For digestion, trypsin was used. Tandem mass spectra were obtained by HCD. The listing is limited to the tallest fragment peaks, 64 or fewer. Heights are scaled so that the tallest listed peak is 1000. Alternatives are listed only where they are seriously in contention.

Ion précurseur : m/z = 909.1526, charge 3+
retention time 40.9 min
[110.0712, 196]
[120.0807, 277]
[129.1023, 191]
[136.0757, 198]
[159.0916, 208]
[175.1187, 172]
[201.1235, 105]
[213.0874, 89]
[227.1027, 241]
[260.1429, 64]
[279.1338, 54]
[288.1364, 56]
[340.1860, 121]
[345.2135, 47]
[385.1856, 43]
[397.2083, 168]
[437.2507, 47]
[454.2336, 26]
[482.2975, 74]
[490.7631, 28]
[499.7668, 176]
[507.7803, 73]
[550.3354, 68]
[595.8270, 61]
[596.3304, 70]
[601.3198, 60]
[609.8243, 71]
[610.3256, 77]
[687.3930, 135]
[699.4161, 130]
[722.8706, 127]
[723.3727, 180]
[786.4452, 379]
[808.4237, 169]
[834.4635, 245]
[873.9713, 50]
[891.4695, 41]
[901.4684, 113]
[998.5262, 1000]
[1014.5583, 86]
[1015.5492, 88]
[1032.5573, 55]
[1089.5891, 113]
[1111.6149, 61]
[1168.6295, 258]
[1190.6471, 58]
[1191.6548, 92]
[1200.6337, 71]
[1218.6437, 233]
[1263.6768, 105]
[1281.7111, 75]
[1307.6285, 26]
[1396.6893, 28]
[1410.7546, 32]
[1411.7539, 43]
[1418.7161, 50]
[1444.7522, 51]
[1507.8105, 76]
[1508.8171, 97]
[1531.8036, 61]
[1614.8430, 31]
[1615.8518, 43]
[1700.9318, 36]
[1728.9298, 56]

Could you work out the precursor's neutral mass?
By the relation M = (m/z − 1.00728) × 3, M is 2724.436 Da.

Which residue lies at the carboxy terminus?
The residue is arginine (R).

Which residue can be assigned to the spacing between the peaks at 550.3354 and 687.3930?
That is a gap of 137.0576, so it matches histidine (H) (residue mass 137.0589).

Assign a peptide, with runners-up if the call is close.
SLVHLHFPTWPELGLPDSPSNLLR
Estimated probability: 99%

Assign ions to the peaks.
- immonium H, 110.0712
- immonium F, 120.0807
- immonium W, 159.0916
- y1, 175.1187
- b2, 201.1235
- int(PD), 213.0874
- int(PE), 227.1027
- int(TW), 288.1364
- int(PEL), 340.1860
- int(PTW), 385.1856
- int(PELG), 397.2083
- b4, 437.2507
- y9-H2O^2, 490.7631
- y9^2, 499.7668
- b9-H2O^2, 507.7803
- b5, 550.3354
- b10^2, 609.8243
- b10^2 13C, 610.3256
- b6, 687.3930
- y6, 699.4161
- b12^2, 722.8706
- b12^2 13C, 723.3727
- y7, 786.4452
- b7, 834.4635
- y8, 901.4684
- y9, 998.5262
- b9-H2O, 1014.5583
- b9, 1032.5573
- y10, 1111.6149
- y11, 1168.6295
- a10, 1190.6471
- b10-H2O, 1200.6337
- b10, 1218.6437
- y12, 1281.7111
- y13, 1410.7546
- y13 13C, 1411.7539
- b12, 1444.7522
- y14, 1507.8105
- y14 13C, 1508.8171
- b14, 1614.8430
- b14 13C, 1615.8518

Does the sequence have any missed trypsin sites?
Count: 0.

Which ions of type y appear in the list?
y1, y6, y7, y8, y9, y10, y11, y12, y13 and y14.

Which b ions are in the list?
b2, b4, b5, b6, b7, b9, b10, b12 and b14.